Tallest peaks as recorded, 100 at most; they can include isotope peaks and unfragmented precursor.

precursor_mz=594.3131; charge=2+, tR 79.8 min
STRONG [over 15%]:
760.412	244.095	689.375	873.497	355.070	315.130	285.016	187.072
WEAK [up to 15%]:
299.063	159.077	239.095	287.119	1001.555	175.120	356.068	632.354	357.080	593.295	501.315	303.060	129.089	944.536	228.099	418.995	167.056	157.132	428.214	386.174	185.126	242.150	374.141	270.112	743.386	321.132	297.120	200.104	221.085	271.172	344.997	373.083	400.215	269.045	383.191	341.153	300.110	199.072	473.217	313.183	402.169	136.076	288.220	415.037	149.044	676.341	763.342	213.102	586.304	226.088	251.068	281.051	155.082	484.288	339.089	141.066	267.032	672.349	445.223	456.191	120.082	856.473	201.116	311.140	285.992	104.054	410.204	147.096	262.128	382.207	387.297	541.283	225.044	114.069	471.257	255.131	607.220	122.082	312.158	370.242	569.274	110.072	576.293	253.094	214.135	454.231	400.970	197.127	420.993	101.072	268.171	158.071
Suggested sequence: DAGAIAGMNVLR
Est. probability: 99%
Modified residues: none
Calculated mass: 1186.6128 Da
Mass error: -1.0 ppm
Cleavages seen: 8 of 11
Protein's organism: Paramecium tetraurelia
Observed mass: 1186.612 Da
Labelled peaks:
m/z 760.412: y7
m/z 244.095: b3
m/z 689.375: y6
m/z 873.497: y8
m/z 315.130: b4
m/z 187.072: b2
m/z 159.077: a2
m/z 1001.555: y10
m/z 175.120: y1
m/z 632.354: y5
m/z 501.315: y4
m/z 944.536: y9
m/z 428.214: b5
m/z 242.150: internal GAI
m/z 743.386: y7-NH3
m/z 297.120: b4-H2O
m/z 200.104: internal AGA
m/z 484.288: y4-NH3
m/z 672.349: y6-NH3
m/z 856.473: y8-NH3
m/z 104.054: imm. M
m/z 410.204: b5-H2O
m/z 370.242: y3-NH3

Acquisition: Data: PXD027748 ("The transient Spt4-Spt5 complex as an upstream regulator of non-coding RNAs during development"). Source organism: Paramecium tetraurelia. Experimental condition: material: whole-cell extract; time: beginning of sexual cycle (meiosis); medium: WGP medium, then starved; extract: anti-FLAG immunoprecipitate. Peptides were produced with trypsin as the protease. Mass spectrometer used: Q Exactive.